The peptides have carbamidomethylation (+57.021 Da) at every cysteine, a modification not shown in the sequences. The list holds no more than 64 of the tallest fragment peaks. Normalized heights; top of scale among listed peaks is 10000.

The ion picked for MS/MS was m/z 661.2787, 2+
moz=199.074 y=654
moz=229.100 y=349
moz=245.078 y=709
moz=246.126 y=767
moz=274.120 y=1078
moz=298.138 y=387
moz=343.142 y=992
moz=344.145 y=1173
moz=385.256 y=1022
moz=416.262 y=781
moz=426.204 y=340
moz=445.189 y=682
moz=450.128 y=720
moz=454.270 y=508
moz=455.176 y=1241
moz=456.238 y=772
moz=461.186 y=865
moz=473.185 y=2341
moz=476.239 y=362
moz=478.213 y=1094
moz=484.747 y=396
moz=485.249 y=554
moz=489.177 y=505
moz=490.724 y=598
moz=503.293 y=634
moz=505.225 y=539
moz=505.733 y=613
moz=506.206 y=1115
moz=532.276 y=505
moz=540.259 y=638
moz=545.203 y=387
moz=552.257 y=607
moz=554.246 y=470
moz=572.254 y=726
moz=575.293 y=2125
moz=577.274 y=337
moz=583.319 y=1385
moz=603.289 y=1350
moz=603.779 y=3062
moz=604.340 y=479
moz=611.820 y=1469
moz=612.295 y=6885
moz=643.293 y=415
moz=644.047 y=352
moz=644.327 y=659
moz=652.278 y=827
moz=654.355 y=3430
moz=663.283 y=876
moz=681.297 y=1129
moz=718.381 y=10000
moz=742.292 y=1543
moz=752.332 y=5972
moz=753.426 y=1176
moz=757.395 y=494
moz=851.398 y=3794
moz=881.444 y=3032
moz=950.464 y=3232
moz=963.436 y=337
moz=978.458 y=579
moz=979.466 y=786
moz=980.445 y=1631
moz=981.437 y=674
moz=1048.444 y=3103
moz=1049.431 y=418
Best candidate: CLS[Phospho]YGGTSQLR
Est. probability: 99%
Other possibilities: -
Monoisotopic mass: 1320.5534 Da
Precursor error: -7.9 ppm
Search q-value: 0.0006
Source protein: Mitogen-activated protein kinase kinase kinase 6 (MAP3K6, O95382)
Protein positions: 962-972
Protein's organism: Homo sapiens
Measured neutral mass: 1320.543 Da
Order not fixed by the main ion series: C1-L2, Q9-R11
Assignments:
moz=199.074 y=654 ion=?
moz=229.100 y=349 ion=?
moz=245.078 y=709 ion=?
moz=246.126 y=767 ion=a2
moz=274.120 y=1078 ion=b2
moz=298.138 y=387 ion=?
moz=343.142 y=992 ion=b3-H3PO4
moz=344.145 y=1173 ion=?
moz=385.256 y=1022 ion=?
moz=416.262 y=781 ion=y3
moz=426.204 y=340 ion=?
moz=445.189 y=682 ion=?
moz=450.128 y=720 ion=?
moz=454.270 y=508 ion=?
moz=455.176 y=1241 ion=?
moz=456.238 y=772 ion=?
moz=461.186 y=865 ion=?
moz=473.185 y=2341 ion=?
moz=476.239 y=362 ion=?
moz=478.213 y=1094 ion=?
moz=484.747 y=396 ion=?
moz=485.249 y=554 ion=?
moz=489.177 y=505 ion=?
moz=490.724 y=598 ion=?
moz=503.293 y=634 ion=y4
moz=505.225 y=539 ion=?
moz=505.733 y=613 ion=?
moz=506.206 y=1115 ion=b4-H3PO4
moz=532.276 y=505 ion=y10-H3PO4^2
moz=540.259 y=638 ion=?
moz=545.203 y=387 ion=?
moz=552.257 y=607 ion=?
moz=554.246 y=470 ion=?
moz=572.254 y=726 ion=?
moz=575.293 y=2125 ion=?
moz=577.274 y=337 ion=?
moz=583.319 y=1385 ion=?
moz=603.289 y=1350 ion=?
moz=603.779 y=3062 ion=?
moz=604.340 y=479 ion=y5
moz=611.820 y=1469 ion=?
moz=612.295 y=6885 ion=prec-H3PO4^2
moz=643.293 y=415 ion=?
moz=644.047 y=352 ion=?
moz=644.327 y=659 ion=?
moz=652.278 y=827 ion=prec-H2O^2
moz=654.355 y=3430 ion=?
moz=663.283 y=876 ion=?
moz=681.297 y=1129 ion=?
moz=718.381 y=10000 ion=y7
moz=742.292 y=1543 ion=?
moz=752.332 y=5972 ion=?
moz=753.426 y=1176 ion=?
moz=757.395 y=494 ion=?
moz=851.398 y=3794 ion=?
moz=881.444 y=3032 ion=y8
moz=950.464 y=3232 ion=y9-H3PO4
moz=963.436 y=337 ion=?
moz=978.458 y=579 ion=?
moz=979.466 y=786 ion=?
moz=980.445 y=1631 ion=?
moz=981.437 y=674 ion=?
moz=1048.444 y=3103 ion=y9
moz=1049.431 y=418 ion=?

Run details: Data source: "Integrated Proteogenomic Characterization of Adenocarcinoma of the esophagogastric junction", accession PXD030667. The specimen is from Homo sapiens. Peptides were generated by digestion with trypsin. Instrument for these spectra: autoflex.